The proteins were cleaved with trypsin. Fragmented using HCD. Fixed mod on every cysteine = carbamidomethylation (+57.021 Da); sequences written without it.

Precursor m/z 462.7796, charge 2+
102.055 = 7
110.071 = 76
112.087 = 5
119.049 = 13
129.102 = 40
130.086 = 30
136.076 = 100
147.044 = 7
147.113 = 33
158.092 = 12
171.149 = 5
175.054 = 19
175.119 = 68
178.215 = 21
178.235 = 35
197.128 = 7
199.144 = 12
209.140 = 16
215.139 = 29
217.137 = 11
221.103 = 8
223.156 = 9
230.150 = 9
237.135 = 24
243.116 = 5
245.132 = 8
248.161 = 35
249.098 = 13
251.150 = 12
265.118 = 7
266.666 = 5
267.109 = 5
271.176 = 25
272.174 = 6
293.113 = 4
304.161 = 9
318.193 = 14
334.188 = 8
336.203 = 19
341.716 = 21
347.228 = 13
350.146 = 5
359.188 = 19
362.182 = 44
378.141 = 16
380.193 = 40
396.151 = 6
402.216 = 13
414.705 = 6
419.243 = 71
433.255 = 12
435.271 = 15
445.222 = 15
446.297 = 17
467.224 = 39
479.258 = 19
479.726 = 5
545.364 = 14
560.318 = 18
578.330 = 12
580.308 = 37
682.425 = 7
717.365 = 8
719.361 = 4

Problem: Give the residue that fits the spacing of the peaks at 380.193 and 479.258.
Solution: Spacing 99.065 -> valine (V), residue mass 99.068.

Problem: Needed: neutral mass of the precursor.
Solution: (m/z − 1.00728) × 2 = 923.545 Da.

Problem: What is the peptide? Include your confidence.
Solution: {"ELHVVVTK": "99%"}

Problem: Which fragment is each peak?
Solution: 147.11: y1, 248.16: y2, 347.23: y3, 446.30: y4, 545.36: y5, 682.43: y6, 341.72: y6(2+), 380.19: b3, 479.26: b4, 578.33: b5, 129.10: y1-H2O, 130.09: y1-NH3, 230.15: y2-H2O, 362.18: b3-H2O, 560.32: b5-H2O, 102.06: a1, 215.14: a2, 336.20: HVV internal, 435.27: HVVV internal, 110.07: H immonium

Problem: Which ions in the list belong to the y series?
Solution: y1, y2, y3, y4, y5 and y6.

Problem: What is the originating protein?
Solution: DEK domain-containing chromatin-associated protein 1 (DEK1, Q9SMM8), residues 389 to 396; it is shared, with other genes numbering 1.

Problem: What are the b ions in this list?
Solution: b3, b4 and b5.